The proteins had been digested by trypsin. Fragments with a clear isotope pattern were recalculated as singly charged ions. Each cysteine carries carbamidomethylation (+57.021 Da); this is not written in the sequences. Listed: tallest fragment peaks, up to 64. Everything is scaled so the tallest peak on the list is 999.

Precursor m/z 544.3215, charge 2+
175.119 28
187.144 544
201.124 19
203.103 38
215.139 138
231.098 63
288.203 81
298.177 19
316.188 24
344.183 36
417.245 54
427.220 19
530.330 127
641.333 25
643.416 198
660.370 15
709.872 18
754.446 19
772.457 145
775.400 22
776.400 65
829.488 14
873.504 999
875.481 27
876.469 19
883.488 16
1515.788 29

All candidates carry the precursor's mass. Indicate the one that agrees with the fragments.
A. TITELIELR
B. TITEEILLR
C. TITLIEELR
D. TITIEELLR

A
How many b and y ions does each candidate match? 9 for A, 7 for B, 7 for C and 7 for D.

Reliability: high, 99%
Matched peaks: [(873.504, "y7+"), (187.144, "a2+"), (643.416, "y5+"), (772.457, "y6+"), (215.139, "b2+"), (530.330, "y4+"), (288.203, "y2+"), (231.098, "internal-TE"), (417.245, "y3+"), (203.103, "internal-TE-CO"), (344.183, "internal-ITE"), (175.119, "y1+"), (316.188, "b3+"), (298.177, "b3-H2O+"), (427.220, "b4-H2O+"), (754.446, "y6-H2O+")]